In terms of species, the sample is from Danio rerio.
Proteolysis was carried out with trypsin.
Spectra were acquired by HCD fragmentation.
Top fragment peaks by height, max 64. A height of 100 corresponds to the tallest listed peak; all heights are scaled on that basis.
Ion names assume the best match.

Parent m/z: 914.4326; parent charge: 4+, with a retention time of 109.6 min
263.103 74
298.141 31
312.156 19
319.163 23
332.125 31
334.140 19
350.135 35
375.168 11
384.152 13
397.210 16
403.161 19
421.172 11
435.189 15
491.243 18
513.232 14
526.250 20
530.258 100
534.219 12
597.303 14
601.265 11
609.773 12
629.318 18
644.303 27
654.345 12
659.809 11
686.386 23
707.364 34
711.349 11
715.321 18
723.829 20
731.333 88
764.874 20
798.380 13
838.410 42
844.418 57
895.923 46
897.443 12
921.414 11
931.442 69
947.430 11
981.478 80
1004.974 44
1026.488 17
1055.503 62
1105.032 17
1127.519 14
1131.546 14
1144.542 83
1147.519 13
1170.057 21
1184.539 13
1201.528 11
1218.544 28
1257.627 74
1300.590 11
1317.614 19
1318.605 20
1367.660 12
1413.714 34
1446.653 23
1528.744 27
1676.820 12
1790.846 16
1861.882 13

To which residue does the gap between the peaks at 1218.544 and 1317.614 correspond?
The gap comes to 99.070. The residue that fits is valine (V), residue mass 99.068.

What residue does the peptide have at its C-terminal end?
K, lysine.

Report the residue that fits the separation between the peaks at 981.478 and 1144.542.
Observed difference: 163.064. Matching residue: tyrosine (Y). Residue mass: 163.063.

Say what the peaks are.
319.163 [y3], 530.258 [y5], 644.303 [y6], 731.333 [y7], 844.418 [y8], 981.478 [y9], 491.243 [y9 2+], 1144.542 [y10], 1257.627 [y11], 629.318 [y11 2+], 1413.714 [y13], 707.364 [y13 2+], 1528.744 [y14], 764.874 [y14 2+], 838.410 [y15 2+], 1790.846 [y16], 895.923 [y16 2+], 1861.882 [y17], 931.442 [y17 2+], 1004.974 [y18 2+], 1055.503 [y19 2+], 1105.032 [y20 2+], 1367.660 [y25 2+], 1131.546 [y32 3+], 263.103 [b2], 350.135 [b3], 421.172 [b4], 921.414 [b9], 1218.544 [b12], 609.773 [b12 2+], 1317.614 [b13], 1446.653 [b14], 723.829 [b14 2+], 513.232 [y5-NH3], 1127.519 [y10-NH3], 332.125 [b3-H2O], 403.161 [b4-H2O], 1201.528 [b12-NH3], 601.265 [b12-NH3 2+], 1300.590 [b13-NH3], 715.321 [b14-NH3 2+], 298.141 [int. PEA], 334.140 [int. FAD], 384.152 [int. PNGD], 397.210 [int. PEAV], 435.189 [int. TFAD], 526.250 [int. PEAVE]

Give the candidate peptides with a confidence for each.
FDSASNGNKPEAVEVTFADFDGVLYHISNPNGDK
Posterior probability: 99%
Other possibilities: none found

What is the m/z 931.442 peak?
The ion observed at m/z 931.442 is y17 2+. It represents the last 17 residues (ADFDGVLYHISNPNGDK), charge 2+.

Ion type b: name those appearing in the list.
b2, b3, b4, b9, b12, b13 and b14.